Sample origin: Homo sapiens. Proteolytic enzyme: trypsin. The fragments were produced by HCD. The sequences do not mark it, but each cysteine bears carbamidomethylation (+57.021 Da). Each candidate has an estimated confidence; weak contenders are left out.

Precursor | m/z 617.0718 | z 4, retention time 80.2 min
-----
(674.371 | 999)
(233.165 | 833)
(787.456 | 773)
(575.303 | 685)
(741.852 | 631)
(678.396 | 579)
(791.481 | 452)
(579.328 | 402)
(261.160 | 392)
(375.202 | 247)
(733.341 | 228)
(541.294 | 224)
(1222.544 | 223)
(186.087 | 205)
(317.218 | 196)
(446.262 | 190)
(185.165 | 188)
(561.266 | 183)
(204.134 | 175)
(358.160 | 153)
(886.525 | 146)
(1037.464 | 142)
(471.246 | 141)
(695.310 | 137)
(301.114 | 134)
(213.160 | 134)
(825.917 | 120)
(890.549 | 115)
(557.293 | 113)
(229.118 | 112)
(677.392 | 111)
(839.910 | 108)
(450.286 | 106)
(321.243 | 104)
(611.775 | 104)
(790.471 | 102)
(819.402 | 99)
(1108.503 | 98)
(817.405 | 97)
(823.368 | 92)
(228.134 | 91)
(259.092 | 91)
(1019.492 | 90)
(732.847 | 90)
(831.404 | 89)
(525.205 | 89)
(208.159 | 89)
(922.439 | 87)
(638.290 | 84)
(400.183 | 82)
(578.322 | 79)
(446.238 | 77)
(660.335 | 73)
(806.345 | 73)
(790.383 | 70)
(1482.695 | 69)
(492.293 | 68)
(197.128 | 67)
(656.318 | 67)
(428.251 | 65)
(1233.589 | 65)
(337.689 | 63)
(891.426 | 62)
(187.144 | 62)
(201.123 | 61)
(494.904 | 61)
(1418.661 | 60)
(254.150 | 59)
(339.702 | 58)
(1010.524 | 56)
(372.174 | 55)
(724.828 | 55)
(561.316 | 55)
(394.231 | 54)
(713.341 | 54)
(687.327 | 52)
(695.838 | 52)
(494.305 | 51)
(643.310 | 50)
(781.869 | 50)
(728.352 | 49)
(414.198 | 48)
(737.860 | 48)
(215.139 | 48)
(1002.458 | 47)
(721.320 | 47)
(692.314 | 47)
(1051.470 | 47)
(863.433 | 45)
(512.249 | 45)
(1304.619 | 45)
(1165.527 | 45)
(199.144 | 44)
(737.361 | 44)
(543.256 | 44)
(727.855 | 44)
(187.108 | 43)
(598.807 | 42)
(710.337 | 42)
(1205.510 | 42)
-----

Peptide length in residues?
23 residues.

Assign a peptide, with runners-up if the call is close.
FLNADVQGIHSENGPVLVEELGK (almost certain, 99%)

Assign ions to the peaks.
204.134 = y2+, 317.218 = y3+, 446.262 = y4+, 575.303 = y5+, 674.371 = y6+, 337.689 = y6++, 787.456 = y7+, 394.231 = y7++, 886.525 = y8+, 492.293 = y9++, 261.160 = b2+, 375.202 = b3+, 446.238 = b4+, 561.266 = b5+, 660.335 = b6+, 656.318 = b12++, 713.341 = b13++, 1482.695 = b14+, 741.852 = b14++, 790.383 = b15++, 839.910 = b16++, 187.108 = y2-NH3+, 428.251 = y4-H2O+, 557.293 = y5-H2O+, 543.256 = b5-H2O+, 643.310 = b6-NH3+, 732.847 = b14-H2O++, 733.341 = b14-NH3++, 781.869 = b15-NH3++, 831.404 = b16-NH3++, 233.165 = a2+, 185.165 = int VL-CO, 186.087 = int NA, 197.128 = int PV, 201.123 = int VE-CO, 213.160 = int VL, 228.134 = int LN, 229.118 = int VE, 254.150 = int GPV, 259.092 = int EE, 301.114 = int NAD, 358.160 = int VEE, 372.174 = int EEL, 400.183 = int NADV, 414.198 = int LNAD, 471.246 = int LVEE

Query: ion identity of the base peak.
What appears at m/z 674.371 is y6+, namely the last 6 residues (VEELGK), charge 1+.

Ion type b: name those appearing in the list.
b2, b3, b4, b5, b6, b12, b13, b14, b15 and b16.

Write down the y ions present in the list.
y2, y3, y4, y5, y6, y7, y8 and y9.